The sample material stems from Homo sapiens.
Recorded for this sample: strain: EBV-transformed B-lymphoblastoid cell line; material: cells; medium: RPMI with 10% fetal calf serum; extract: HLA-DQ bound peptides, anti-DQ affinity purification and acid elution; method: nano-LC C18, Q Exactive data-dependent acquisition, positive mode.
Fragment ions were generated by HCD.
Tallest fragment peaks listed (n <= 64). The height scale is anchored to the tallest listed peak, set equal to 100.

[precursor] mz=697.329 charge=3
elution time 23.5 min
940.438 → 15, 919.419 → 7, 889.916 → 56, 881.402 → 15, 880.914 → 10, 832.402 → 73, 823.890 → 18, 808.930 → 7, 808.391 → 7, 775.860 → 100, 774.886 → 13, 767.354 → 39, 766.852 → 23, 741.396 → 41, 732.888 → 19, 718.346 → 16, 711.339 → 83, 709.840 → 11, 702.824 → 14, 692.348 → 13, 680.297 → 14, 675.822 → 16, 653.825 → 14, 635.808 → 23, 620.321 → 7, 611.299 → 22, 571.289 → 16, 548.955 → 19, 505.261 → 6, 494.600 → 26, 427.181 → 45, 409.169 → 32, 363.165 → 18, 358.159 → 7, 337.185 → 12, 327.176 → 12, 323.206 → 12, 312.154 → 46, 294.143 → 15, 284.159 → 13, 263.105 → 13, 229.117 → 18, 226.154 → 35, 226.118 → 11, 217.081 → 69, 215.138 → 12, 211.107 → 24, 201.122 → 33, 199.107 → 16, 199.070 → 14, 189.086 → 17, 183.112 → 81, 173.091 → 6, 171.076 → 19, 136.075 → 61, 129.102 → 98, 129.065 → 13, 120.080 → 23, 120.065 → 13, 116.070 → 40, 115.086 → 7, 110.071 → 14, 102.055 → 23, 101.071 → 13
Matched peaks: imm Q = 101.07, imm E = 102.06, imm F = 120.08, a2 = 183.11, TD-CO internal = 189.09, TD-H2O internal = 199.07, VT internal = 201.12, b2 = 211.11, TD internal = 217.08, DL internal = 229.12, y2-H2O = 263.11, a3 = 284.16, b3-H2O = 294.14, b3 = 312.15, DLE internal = 358.16, b4-H2O = 409.17, b4 = 427.18, y9²⁺ = 611.30, y10²⁺ = 675.82, y5 = 680.30, y11-NH3²⁺ = 702.82, y11²⁺ = 711.34, y12-H2O²⁺ = 766.85, y12-NH3²⁺ = 767.35, y12²⁺ = 775.86, y6 = 808.39, y13-NH3²⁺ = 823.89, y13²⁺ = 832.40, y14-H2O²⁺ = 880.91, y14-NH3²⁺ = 881.40, y14²⁺ = 889.92, y7-NH3 = 919.42, y15²⁺ = 940.44
Peptide: (pyro)-QVTDLEAEREQKQRDFD [secure]
Species: Homo sapiens | Order not fixed by the main ion series: Q1-V2, R9-Q11, Q13-D17